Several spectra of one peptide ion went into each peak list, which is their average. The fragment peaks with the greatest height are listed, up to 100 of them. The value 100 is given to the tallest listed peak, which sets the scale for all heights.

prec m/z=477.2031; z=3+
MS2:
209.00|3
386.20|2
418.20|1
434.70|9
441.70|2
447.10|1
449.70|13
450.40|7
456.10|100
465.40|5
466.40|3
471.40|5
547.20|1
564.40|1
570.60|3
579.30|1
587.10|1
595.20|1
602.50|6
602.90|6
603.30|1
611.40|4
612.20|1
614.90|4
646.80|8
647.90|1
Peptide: HAQEEM(ox)THM(ox)QR (99%)
Modified residues: oxidation on M6 and oxidation on M9 | Elemental formula: C55H88N20O21S2 | Matched intensity: 14% | Bonds covered: 3 of 10 | Source protein: Bacterial non-heme ferritin (ftnA, P0A998)
Annotation: 450.40 y3, 611.40 y9^2+, 646.80 y10^2+, 209.00 b2, 471.40 parent-H2O^3+

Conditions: Sample from Escherichia coli. Peptides were fragmented with CID. Fragment masses are of low resolution, good to about 0.5 m/z.